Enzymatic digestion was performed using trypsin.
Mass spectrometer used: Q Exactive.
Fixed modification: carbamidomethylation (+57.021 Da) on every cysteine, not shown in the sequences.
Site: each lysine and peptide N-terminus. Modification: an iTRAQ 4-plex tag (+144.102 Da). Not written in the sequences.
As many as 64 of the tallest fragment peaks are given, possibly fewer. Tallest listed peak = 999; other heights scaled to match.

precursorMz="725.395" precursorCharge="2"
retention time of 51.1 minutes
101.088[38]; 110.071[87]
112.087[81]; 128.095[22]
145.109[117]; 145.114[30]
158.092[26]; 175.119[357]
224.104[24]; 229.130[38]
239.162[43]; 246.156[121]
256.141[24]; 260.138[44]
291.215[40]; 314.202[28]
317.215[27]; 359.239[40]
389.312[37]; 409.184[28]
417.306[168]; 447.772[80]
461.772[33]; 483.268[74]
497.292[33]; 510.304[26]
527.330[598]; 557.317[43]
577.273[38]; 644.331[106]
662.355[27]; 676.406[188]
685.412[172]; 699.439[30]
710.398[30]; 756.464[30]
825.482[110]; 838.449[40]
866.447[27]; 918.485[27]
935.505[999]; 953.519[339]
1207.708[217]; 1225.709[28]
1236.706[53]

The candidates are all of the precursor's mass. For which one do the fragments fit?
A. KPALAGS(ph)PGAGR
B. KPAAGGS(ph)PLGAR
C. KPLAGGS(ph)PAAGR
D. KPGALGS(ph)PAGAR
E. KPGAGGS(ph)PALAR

Answer: E (KPGAGGS(ph)PALAR).

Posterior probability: 99%
Annotated peaks: [(112.087, "Imm-R-NH3"), (145.109, "tag ion"), (158.092, "y1-NH3"), (175.119, "y1"), (229.130, "y2-NH3"), (246.156, "y2"), (359.239, "y3"), (389.312, "a1"), (417.306, "b1"), (461.772, "b8-H3PO4^2+"), (497.292, "b9-H3PO4^2+"), (510.304, "y5-NH3"), (527.330, "y5"), (676.406, "p-H3PO4^2+"), (699.439, "b5"), (710.398, "y8-H3PO4"), (756.464, "b6"), (825.482, "b7-H3PO4"), (838.449, "y10-H3PO4"), (935.505, "y11-H3PO4")]